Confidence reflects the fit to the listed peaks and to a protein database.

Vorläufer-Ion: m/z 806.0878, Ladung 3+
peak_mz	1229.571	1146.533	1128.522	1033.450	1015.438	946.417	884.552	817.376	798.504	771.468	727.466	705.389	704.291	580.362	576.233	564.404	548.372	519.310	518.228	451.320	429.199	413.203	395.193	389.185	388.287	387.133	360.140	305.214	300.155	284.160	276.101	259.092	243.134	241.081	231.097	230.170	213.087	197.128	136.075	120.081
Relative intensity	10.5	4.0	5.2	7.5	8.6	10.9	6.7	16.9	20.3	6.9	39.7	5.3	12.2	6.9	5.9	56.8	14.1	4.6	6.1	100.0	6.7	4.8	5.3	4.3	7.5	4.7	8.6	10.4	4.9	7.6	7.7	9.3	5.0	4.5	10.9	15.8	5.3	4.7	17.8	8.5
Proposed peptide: ADLEM(ox)QIESLTEELAYLK(tmtpro)
Confidence in the match: near certain
PTMs: oxidation on M5 and a TMTpro tag on K18; Chemical formula: C100[13C]7H175N21[15N]2O37S; Theoretical neutral mass: 2415.2415 Da; Error: +0.0 ppm; Matched intensity: 79%; Bonds covered: 12 of 17; Observed mass: 2415.242 Da; Order not fixed by the main ion series: A1-L3, T11-L14
Peak labels: 451.320 y1 +K(tmtpro); 564.404 y2 +L; 727.466 y3 +Y; 798.504 y4 +A; 300.155 b3 +ADL; 429.199 b4 +E; 576.233 b5 +M(ox); 704.291 b6 +Q; 817.376 b7 +I; 946.417 b8 +E; 1033.450 b9 +S; 1146.533 b10 +L; 1015.438 b9-H2O; 1128.522 b10-H2O; 1229.571 b11-H2O; 213.087 internal TE-H2O; 231.097 internal TE; 241.081 internal EE-H2O; 243.134 internal LE; 259.092 internal EE; 276.101 internal M(ox)Q; 360.140 internal TEE; 389.185 internal M(ox)QI; 518.228 internal LEM(ox)Q; 136.075 immonium Y; 305.214 tag ion

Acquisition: Species of origin: Mus musculus. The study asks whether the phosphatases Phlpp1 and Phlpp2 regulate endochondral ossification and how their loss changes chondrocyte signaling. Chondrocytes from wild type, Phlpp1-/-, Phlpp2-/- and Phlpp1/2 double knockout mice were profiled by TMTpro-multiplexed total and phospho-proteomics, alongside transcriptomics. Sample details: material: chondrocytes; extract: total protein (unenriched); fraction: 07. Cleavage enzyme: trypsin. Instrument: Orbitrap Fusion Lumos.